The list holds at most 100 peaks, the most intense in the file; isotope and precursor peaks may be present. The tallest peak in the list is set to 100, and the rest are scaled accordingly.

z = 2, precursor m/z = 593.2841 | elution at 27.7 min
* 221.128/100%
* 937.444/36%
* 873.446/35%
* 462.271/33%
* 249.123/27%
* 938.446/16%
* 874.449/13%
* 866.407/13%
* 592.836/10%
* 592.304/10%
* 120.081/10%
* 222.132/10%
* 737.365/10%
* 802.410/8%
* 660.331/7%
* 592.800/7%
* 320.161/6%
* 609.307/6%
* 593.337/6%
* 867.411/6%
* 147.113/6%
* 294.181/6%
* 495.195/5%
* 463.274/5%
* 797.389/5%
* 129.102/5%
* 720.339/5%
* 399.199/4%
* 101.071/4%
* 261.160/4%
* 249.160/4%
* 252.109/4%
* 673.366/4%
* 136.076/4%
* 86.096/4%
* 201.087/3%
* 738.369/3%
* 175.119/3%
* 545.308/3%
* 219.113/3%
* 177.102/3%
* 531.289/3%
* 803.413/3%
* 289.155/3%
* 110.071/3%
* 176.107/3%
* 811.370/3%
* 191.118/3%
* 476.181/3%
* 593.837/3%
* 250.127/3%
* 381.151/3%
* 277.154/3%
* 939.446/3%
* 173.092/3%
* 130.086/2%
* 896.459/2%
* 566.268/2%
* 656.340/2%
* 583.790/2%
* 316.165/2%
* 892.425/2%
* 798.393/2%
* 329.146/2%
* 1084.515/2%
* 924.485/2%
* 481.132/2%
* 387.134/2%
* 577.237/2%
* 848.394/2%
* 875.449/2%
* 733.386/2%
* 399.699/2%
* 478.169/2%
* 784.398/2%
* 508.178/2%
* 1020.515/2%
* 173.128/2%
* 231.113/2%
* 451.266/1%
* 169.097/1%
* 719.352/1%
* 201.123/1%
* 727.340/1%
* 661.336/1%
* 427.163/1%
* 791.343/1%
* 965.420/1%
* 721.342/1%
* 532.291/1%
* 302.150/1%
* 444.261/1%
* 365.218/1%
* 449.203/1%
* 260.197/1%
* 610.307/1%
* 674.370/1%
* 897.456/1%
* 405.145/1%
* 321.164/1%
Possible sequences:
1) TFAEQM(ox)PAFK 99%
Calculated monoisotopic mass: 1184.5536 Da | Precursor error: +0.0 ppm | Explained intensity: 75% | Backbone bonds with an ion: 9 of 9 | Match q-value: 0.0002 | Peptide ends: one end was not made by the enzyme | Order not shown by the fragments: none
Ion assignments: 101.071 Imm-Q; 120.081 Imm-F; 129.102 y1-H2O; 130.086 y1-NH3; 147.113 y1; 169.097 internal-PA; 173.092 internal-AE-CO; 191.118 internal-FA-CO; 201.087 internal-AE; 219.113 internal-FA; 221.128 a2; 222.132 a2 iso1; 231.113 b2-H2O; 249.123 b2; 250.127 b2 iso1; 277.154 y2-NH3; 294.181 y2; 302.150 b3-H2O; 316.165 internal-PAF; 320.161 b3; 321.164 b3 iso1; 329.146 internal-AEQ; 365.218 y3; 387.134 internal-EQM(ox)-H2O; 405.145 internal-EQM(ox); 444.261 y4-H2O; 449.203 b4; 462.271 y4; 463.274 y4 iso1; 476.181 internal-AEQM(ox); 545.308 y5-CH4SO; 609.307 y5; 610.307 y5 iso1; 673.366 y6-CH4SO; 674.370 y6-CH4SO iso1; 720.339 y6-NH3; 721.342 y6-NH3 iso1; 737.365 y6; 738.369 y6 iso1; 802.410 y7-CH4SO; 803.413 y7-CH4SO iso1; 848.394 y7-H2O; 866.407 y7; 867.411 y7 iso1; 873.446 y8-CH4SO; 874.449 y8-CH4SO iso1; 875.449 y8-CH4SO iso2; 937.444 y8; 938.446 y8 iso1; 939.446 y8 iso2; 1020.515 y9-CH4SO; 1084.515 y9

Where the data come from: The sample comes from Prevotella intermedia ATCC 25611 = DSM 20706. Sample conditions: strain: ATCC 25611. Proteolysis: trypsin. The spectra were recorded on Orbitrap Fusion Lumos.